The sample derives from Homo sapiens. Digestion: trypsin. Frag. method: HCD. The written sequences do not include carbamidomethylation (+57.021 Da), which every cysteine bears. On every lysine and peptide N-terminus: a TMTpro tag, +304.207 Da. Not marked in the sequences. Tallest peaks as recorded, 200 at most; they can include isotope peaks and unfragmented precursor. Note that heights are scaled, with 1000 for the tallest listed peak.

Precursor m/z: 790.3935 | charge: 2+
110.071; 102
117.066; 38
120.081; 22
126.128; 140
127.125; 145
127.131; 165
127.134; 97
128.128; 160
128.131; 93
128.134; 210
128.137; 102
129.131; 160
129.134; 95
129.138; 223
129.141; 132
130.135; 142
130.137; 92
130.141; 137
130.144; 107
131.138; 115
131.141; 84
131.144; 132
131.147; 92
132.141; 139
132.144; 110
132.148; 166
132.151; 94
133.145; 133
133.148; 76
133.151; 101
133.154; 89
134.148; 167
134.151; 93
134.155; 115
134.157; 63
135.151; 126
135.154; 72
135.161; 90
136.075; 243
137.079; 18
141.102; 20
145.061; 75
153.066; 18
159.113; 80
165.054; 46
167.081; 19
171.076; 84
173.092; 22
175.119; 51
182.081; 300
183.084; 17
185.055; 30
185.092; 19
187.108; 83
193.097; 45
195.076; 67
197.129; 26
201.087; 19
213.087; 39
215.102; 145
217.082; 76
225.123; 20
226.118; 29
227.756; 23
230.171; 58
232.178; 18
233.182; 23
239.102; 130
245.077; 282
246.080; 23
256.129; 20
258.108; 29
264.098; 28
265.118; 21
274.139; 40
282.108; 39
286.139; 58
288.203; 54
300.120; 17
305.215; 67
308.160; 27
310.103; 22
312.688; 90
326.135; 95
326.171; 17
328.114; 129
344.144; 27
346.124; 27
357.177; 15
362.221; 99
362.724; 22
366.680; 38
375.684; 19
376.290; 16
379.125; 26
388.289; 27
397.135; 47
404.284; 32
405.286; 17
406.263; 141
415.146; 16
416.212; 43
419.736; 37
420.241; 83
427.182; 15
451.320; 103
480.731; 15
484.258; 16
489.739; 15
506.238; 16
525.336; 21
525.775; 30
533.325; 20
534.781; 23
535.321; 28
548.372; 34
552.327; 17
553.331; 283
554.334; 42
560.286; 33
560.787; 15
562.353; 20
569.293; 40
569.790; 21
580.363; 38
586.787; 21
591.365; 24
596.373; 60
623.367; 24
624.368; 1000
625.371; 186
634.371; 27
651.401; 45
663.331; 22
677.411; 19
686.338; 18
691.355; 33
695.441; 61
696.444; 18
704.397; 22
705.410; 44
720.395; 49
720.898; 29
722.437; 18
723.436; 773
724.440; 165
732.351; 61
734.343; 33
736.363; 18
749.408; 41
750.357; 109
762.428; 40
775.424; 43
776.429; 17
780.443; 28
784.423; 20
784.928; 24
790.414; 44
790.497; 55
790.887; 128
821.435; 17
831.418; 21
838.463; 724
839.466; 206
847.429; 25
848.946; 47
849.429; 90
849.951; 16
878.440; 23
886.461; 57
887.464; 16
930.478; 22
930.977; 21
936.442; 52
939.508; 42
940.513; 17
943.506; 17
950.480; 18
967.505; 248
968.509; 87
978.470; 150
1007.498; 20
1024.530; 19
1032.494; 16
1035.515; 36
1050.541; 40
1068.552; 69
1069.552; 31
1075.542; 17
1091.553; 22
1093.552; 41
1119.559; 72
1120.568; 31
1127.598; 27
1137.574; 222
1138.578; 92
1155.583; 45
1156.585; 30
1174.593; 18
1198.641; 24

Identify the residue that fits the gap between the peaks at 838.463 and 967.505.
The observed gap, 129.042, agrees with the residue mass of glutamate (E), 129.043.

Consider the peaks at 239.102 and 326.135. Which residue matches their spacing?
A difference of 87.033 is observed; it matches serine (S), residue mass 87.032.

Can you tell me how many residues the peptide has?
The peptide has 12 residues.

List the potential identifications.
TFAVDETSVSGY
How sure: very strong, 99%

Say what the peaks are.
182.081 (y1) | 239.102 (y2) | 326.135 (y3) | 406.263 (b1) | 553.331 (b2) | 624.368 (b3) | 723.436 (b4) | 838.463 (b5) | 967.505 (b6) | 1068.552 (b7) | 1155.583 (b8) | 535.321 (b2-H2O) | 1050.541 (b7-H2O) | 1137.574 (b8-H2O) | 525.336 (a2) | 596.373 (a3) | 695.441 (a4) | 939.508 (a6) | 117.066 (SG-CO internal) | 145.061 (SG internal) | 159.113 (SV-CO internal) | 187.108 (SV internal) | 215.102 (VD internal) | 217.082 (DE-CO internal) | 245.077 (DE internal) | 256.129 (SVS-H2O internal) | 274.139 (SVS internal) | 286.139 (AVD internal) | 328.114 (DET-H2O internal) | 344.144 (VDE internal) | 346.124 (DET internal) | 120.081 (imm(F)) | 136.075 (imm(Y)) | 305.215 (whole tag) | 126.128 (reporter ion) | 127.125 (reporter ion) | 127.131 (reporter ion) | 127.134 (reporter ion) | 128.128 (reporter ion) | 128.131 (reporter ion) | 128.134 (reporter ion) | 128.137 (reporter ion) | 129.131 (reporter ion) | 129.134 (reporter ion) | 129.138 (reporter ion) | 129.141 (reporter ion) | 130.135 (reporter ion) | 130.137 (reporter ion) | 130.141 (reporter ion) | 130.144 (reporter ion) | 131.138 (reporter ion) | 131.141 (reporter ion) | 131.144 (reporter ion) | 131.147 (reporter ion) | 132.141 (reporter ion) | 132.144 (reporter ion) | 132.148 (reporter ion) | 132.151 (reporter ion) | 133.145 (reporter ion) | 133.148 (reporter ion) | 133.151 (reporter ion) | 133.154 (reporter ion) | 134.148 (reporter ion) | 134.151 (reporter ion) | 134.155 (reporter ion) | 134.157 (reporter ion) | 135.151 (reporter ion) | 135.154 (reporter ion) | 135.161 (reporter ion) | 137.079 (imm(Y) iso1) | 183.084 (y1 iso1) | 246.080 (DE internal iso1) | 554.334 (b2 iso1) | 625.371 (b3 iso1) | 696.444 (a4 iso1) | 724.440 (b4 iso1) | 839.466 (b5 iso1) | 940.513 (a6 iso1) | 968.509 (b6 iso1) | 1069.552 (b7 iso1) | 1138.578 (b8-H2O iso1) | 1156.585 (b8 iso1)

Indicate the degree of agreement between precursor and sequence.
That is an error of -0.9 ppm, since the calculated m/z is 790.3942.